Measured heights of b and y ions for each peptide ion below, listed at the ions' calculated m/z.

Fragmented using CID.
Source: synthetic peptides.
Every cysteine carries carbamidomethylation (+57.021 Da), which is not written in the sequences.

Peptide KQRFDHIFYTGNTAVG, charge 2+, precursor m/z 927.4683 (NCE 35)
347.1925[1] (y4+)
413.2619[1] (b3+)
461.2354[1] (y5+)
518.2569[2] (y6+)
560.3303[2] (b4+)
590.2933[1] (y11++)
618.3196[8] (b9++)
619.3046[5] (y7+)
675.3573[38] (b5+)
697.3542[5] (b11++)
721.3409[12] (y13++)
754.3757[13] (b12++)
782.3679[6] (y8+)
799.3915[12] (y14++)
804.8995[11] (b13++)
812.4162[13] (b6+)
840.4181[45] (b14++)
863.4208[36] (y15++)
889.9523[100] (b15++)
1042.5204[1] (y10+)
1072.5687[14] (b8+)
1179.5793[24] (y11+)
1235.6320[13] (b9+)
1294.6062[2] (y12+)
1336.6797[3] (b10+)
1393.7012[1] (b11+)
1441.6747[1] (y13+)
1507.7440[1] (b12+)
1597.7758[1] (y14+)
1725.8344[1] (y15+)

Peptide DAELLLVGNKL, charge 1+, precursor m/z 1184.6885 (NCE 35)
374.2398[1] (y3+)
429.1980[21] (b4+)
431.2613[17] (y4+)
530.3297[35] (y5+)
542.2820[59] (b5+)
643.4138[37] (y6+)
655.3661[100] (b6+)
754.4345[65] (b7+)
756.4978[18] (y7+)
811.4560[19] (b8+)
869.5818[28] (y8+)
925.4989[11] (b9+)
998.6245[10] (y9+)
1053.5939[13] (b10+)
1069.6616[47] (y10+)

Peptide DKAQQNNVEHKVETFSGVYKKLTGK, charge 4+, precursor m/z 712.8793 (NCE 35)
204.1343[1] (y2+)
222.1161[1] (b4++)
225.4902[4] (y6+++)
244.1292[15] (b2+)
279.8446[6] (y7+++)
286.1454[1] (b5++)
305.1819[8] (y3+)
315.1663[13] (b3+)
337.7316[2] (y6++)
343.1668[3] (b6++)
360.8853[4] (y10+++)
388.8513[3] (b10+++)
400.1883[7] (b7++)
409.9081[6] (y11+++)
418.2660[10] (y4+)
419.2633[11] (y7++)
431.5496[3] (b11+++)
443.2249[7] (b4+)
464.5724[3] (b12+++)
497.3082[9] (y9++)
514.2438[3] (b9++)
540.8242[10] (y10++)
541.2692[7] (b14+++)
546.3610[32] (y5+)
562.3259[12] (y15+++)
571.2834[6] (b5+)
582.7733[29] (b10++)
590.2919[6] (b15+++)
608.0122[88] (y16+++)
614.3585[18] (y11++)
619.3026[19] (b16+++)
638.3098[36] (b17+++)
646.8207[71] (b11++)
664.8823[22] (y12++)
671.3326[29] (b18+++)
674.4559[100] (y6+)
684.0493[78] (y18+++)
685.3264[51] (b6+)
696.3549[77] (b12++)
729.4036[41] (y13++)
760.8762[25] (b13++)
768.3854[24] (b20+++)
778.9377[64] (y14++)
799.3693[23] (b7+)
802.7640[43] (y21+++)
811.0837[27] (b21+++)
811.4001[27] (b14++)
837.5193[45] (y7+)
842.9852[48] (y15++)
845.4503[17] (y22+++)
848.7784[26] (b22+++)
884.9343[29] (b15++)
898.4377[45] (b8+)
901.4681[52] (b24+++)
911.5147[35] (y16++)
911.8276[35] (y24+++)
928.4503[11] (b16++)
936.5877[15] (y8+)
956.9610[25] (b17++)
976.0360[17] (y17++)
993.6091[23] (y9+)
1006.4952[33] (b18++)
1025.5702[6] (y18++)
1027.4803[24] (b9+)
1080.6411[19] (y10+)
1082.5917[9] (y19++)
1139.6132[11] (y20++)
1152.0743[5] (b20++)
1164.5392[6] (b10+)
1216.1218[1] (b21++)
1227.7096[3] (y11+)
1272.6639[1] (b22++)
1292.6342[2] (b11+)
1303.1903[1] (y23++)
1328.7573[4] (y12+)
1457.7998[1] (y13+)
1520.7452[1] (b13+)
1556.8683[1] (y14+)

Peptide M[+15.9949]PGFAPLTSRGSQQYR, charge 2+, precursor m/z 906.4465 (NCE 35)
302.1169[2] (b3+)
338.1823[1] (y2+)
449.1853[3] (b4+)
466.2408[2] (y3+)
491.2467[1] (y8++)
520.2224[6] (b5+)
541.7705[1] (y9++)
594.2994[2] (y4+)
598.3126[1] (y10++)
609.8004[1] (b12++)
617.2752[1] (b6+)
646.8389[14] (y11++)
673.8297[4] (b13++)
681.3315[3] (y5+)
682.3575[8] (y12++)
730.3593[2] (b7+)
738.3529[16] (y6+)
755.8917[7] (y13++)
784.4024[100] (y14++)
819.3907[3] (b15++)
832.9288[24] (y15++)
894.4540[1] (y7+)
918.4390[1] (b9+)
981.4861[2] (y8+)
1074.5400[4] (b10+)
1082.5337[2] (y9+)
1131.5615[1] (b11+)
1195.6178[1] (y10+)
1218.5936[2] (b12+)
1292.6705[6] (y11+)
1346.6521[13] (b13+)
1363.7076[2] (y12+)
1474.7107[1] (b14+)
1510.7761[1] (y13+)
1567.7976[1] (y14+)
1637.7740[7] (b15+)

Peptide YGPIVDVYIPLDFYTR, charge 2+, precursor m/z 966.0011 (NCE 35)
276.1666[1] (y2+)
318.1448[1] (b3+)
431.2289[3] (b4+)
439.2299[1] (y3+)
530.2973[8] (b5+)
586.2984[6] (y4+)
594.3084[1] (y9++)
645.3243[7] (b6+)
701.3253[3] (y5+)
701.3561[3] (y11++)
744.3926[16] (b7+)
807.4323[1] (y13++)
814.4094[1] (y6+)
855.9587[9] (y14++)
884.4694[1] (y15++)
907.4560[18] (b8+)
911.4622[100] (y7+)
1020.5400[37] (b9+)
1024.5463[32] (y8+)
1117.5928[1] (b10+)
1187.6095[50] (y9+)
1230.6769[1] (b11+)
1286.6780[13] (y10+)
1345.7039[2] (b12+)
1401.7048[36] (y11+)
1492.7722[1] (b13+)
1500.7733[11] (y12+)
1613.8574[1] (y13+)
1655.8356[1] (b14+)
1756.8833[1] (b15+)

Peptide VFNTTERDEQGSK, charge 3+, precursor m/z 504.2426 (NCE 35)
147.1128[1] (y1+)
210.1161[1] (y4++)
234.1448[1] (y2+)
247.1441[28] (b2+)
274.6374[1] (y5++)
291.1663[1] (y3+)
332.1508[1] (y6++)
361.1870[3] (b3+)
410.2014[3] (y7++)
419.2249[2] (y4+)
424.7167[1] (b7++)
462.2347[2] (b4+)
482.2302[1] (b8++)
546.7515[1] (b9++)
548.2675[2] (y5+)
563.2824[10] (b5+)
610.7808[1] (b10++)
632.7918[100] (y11++)
639.2914[1] (b11++)
663.2944[1] (y6+)
682.8075[1] (b12++)
692.3250[1] (b6+)
706.3260[66] (y12++)
819.3955[1] (y7+)
848.4261[1] (b7+)
948.4381[1] (y8+)
963.4531[1] (b8+)
1049.4858[1] (y9+)
1092.4956[1] (b9+)
1150.5334[1] (y10+)
1220.5542[1] (b10+)
1277.5757[1] (b11+)

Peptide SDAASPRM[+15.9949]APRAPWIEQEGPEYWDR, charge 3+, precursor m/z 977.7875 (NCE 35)
290.1459[1] (y2+)
320.1479[1] (y4++)
343.1668[1] (b7++)
345.1405[1] (b4+)
432.1725[2] (b5+)
433.1956[1] (y6++)
452.2031[1] (b9++)
476.2252[3] (y3+)
526.2276[1] (y8++)
529.2253[1] (b6+)
578.7800[7] (b11++)
590.2569[1] (y9++)
614.2986[4] (b12++)
639.2885[39] (y4+)
654.7782[2] (y10++)
662.8250[2] (b13++)
685.3264[5] (b7+)
755.8646[2] (b14++)
768.3311[4] (y5+)
804.3599[5] (y12++)
812.4067[12] (b15++)
832.3618[3] (b8+)
852.8863[5] (y13++)
865.3839[17] (y6+)
876.9279[19] (b16++)
888.4048[5] (y14++)
903.3989[5] (b9+)
922.4053[75] (y7+)
1000.4517[2] (b10+)
1005.4785[50] (b18++)
1014.9818[21] (y16++)
1033.9893[6] (b19++)
1050.5004[16] (y17++)
1051.4480[14] (y8+)
1082.5156[2] (b20++)
1124.0181[4] (y18++)
1147.0370[48] (b21++)
1156.5527[1] (b11+)
1179.5065[28] (y9+)
1202.0686[3] (y19++)
1227.5898[1] (b12+)
1228.5686[10] (b22++)
1250.5950[1] (y20++)
1308.5491[13] (y10+)
1321.6083[8] (b23++)
1324.6427[1] (b13+)
1329.6295[1] (y22++)
1365.1481[1] (y23++)
1379.1217[100] (b24++)
1421.6332[7] (y11+)
1422.6615[4] (y24++)
1510.7219[1] (b14+)
1607.7125[2] (y12+)
1623.8060[1] (b15+)
1704.7653[11] (y13+)
1752.8486[1] (b16+)
1775.8024[6] (y14+)
1931.9034[1] (y15+)

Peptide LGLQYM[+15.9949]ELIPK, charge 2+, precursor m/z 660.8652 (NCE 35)
244.1656[56] (y2+)
284.1969[3] (b3+)
300.1918[1] (y5++)
357.2496[19] (y3+)
412.2554[6] (b4+)
455.2411[1] (y7++)
470.3337[3] (y4+)
519.2704[7] (y8++)
575.8124[16] (y9++)
599.3763[6] (y5+)
604.3232[2] (y10++)
722.3542[3] (b6+)
746.4117[11] (y6+)
851.3968[5] (b7+)
909.4750[33] (y7+)
964.4808[29] (b8+)
1037.5336[12] (y8+)
1077.5649[100] (b9+)
1150.6177[1] (y9+)
1174.6177[1] (b10+)
1207.6392[2] (y10+)

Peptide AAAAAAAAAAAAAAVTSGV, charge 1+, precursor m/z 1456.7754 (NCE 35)
427.2299[1] (b6+)
498.2671[1] (b7+)
569.3042[4] (b8+)
640.3413[8] (b9+)
711.3784[12] (b10+)
782.4155[19] (b11+)
853.4526[23] (b12+)
924.4897[30] (b13+)
959.5156[1] (y12+)
995.5269[47] (b14+)
1094.5953[100] (b15+)
1101.5898[1] (y14+)
1195.6429[75] (b16+)
1282.6750[14] (b17+)
1339.6964[10] (b18+)
1385.7383[1] (y18+)

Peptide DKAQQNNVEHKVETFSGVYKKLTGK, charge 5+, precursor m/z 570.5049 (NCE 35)
204.1343[1] (y2+)
222.1161[1] (b4++)
244.1292[7] (b2+)
273.6841[3] (y5++)
279.8446[1] (y7+++)
286.1454[3] (b5++)
305.1819[2] (y3+)
312.8674[1] (y8+++)
315.1663[4] (b3+)
331.8746[1] (y9+++)
343.1668[5] (b6++)
360.8853[4] (y10+++)
400.1883[18] (b7++)
418.2660[8] (y4+)
419.2633[8] (y7++)
431.5496[2] (b11+++)
443.2249[9] (b4+)
443.5906[9] (y12+++)
449.7225[18] (b8++)
468.7975[3] (y8++)
486.6048[3] (y13+++)
497.3082[11] (y9++)
507.5866[4] (b13+++)
514.2438[4] (b9++)
519.6276[4] (y14+++)
540.8242[52] (y10++)
541.2692[52] (b14+++)
546.3610[16] (y5+)
562.3259[15] (y15+++)
582.7733[4] (b10++)
590.2919[5] (b15+++)
614.3585[17] (y11++)
619.3026[4] (b16+++)
638.3098[13] (b17+++)
646.8207[13] (b11++)
664.8823[19] (y12++)
671.3326[5] (b18+++)
674.4559[10] (y6+)
684.0493[100] (y18+++)
685.3264[30] (b6+)
696.3549[3] (b12++)
722.0635[41] (y19+++)
725.6870[7] (b19+++)
729.4036[23] (y13++)
760.0779[29] (y20+++)
760.8762[20] (b13++)
768.3854[4] (b20+++)
778.9377[17] (y14++)
799.3693[14] (b7+)
802.7640[18] (y21+++)
811.4001[2] (b14++)
837.5193[5] (y7+)
842.9852[8] (y15++)
845.4503[1] (y22+++)
848.7784[1] (b22+++)
882.4609[1] (b23+++)
884.9343[2] (b15++)
898.4377[3] (b8+)
901.4681[1] (b24+++)
911.5147[3] (y16++)
911.8276[3] (y24+++)
928.4503[1] (b16++)
936.5877[1] (y8+)
956.9610[2] (b17++)
993.6091[2] (y9+)
1006.4952[2] (b18++)
1025.5702[1] (y18++)
1027.4803[1] (b9+)
1080.6411[1] (y10+)
1082.5917[1] (y19++)
1088.0269[1] (b19++)
1139.6132[1] (y20++)
1152.0743[1] (b20++)
1164.5392[1] (b10+)
1216.1218[1] (b21++)
1227.7096[1] (y11+)
1328.7573[1] (y12+)
1391.7026[1] (b12+)
1457.7998[1] (y13+)

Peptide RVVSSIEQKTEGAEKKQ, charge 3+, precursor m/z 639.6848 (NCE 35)
202.1368[1] (y3++)
256.1768[1] (b2+)
265.1583[1] (b5++)
275.1714[12] (y2+)
302.1767[1] (y5++)
321.7003[1] (b6++)
330.6874[1] (y6++)
355.2452[7] (b3+)
386.2216[4] (b7++)
395.2087[3] (y7++)
403.2664[14] (y3+)
442.2773[4] (b4+)
445.7325[14] (y8++)
450.2509[2] (b8++)
509.7800[8] (y9++)
514.2984[12] (b9++)
529.3093[10] (b5+)
532.3090[6] (y4+)
564.8222[45] (b10++)
573.8093[24] (y10++)
603.3461[8] (y5+)
629.3435[27] (b11++)
642.3933[7] (b6+)
657.8542[2] (b12++)
660.3675[28] (y6+)
693.3728[5] (b13++)
694.8726[2] (y12++)
738.3887[1] (y13++)
757.8941[32] (b14++)
771.4359[64] (b7+)
781.9047[1] (y14++)
789.4101[19] (y7+)
821.9416[100] (b15++)
831.4388[4] (y15++)
880.9731[7] (y16++)
885.9891[87] (b16++)
890.4578[32] (y8+)
899.4945[39] (b8+)
1018.5527[5] (y9+)
1027.5895[21] (b9+)
1146.6113[1] (y10+)
1257.6797[2] (b11+)
1275.6539[1] (y11+)
1314.7012[1] (b12+)
1385.7383[1] (b13+)
1514.7809[1] (b14+)
1642.8759[1] (b15+)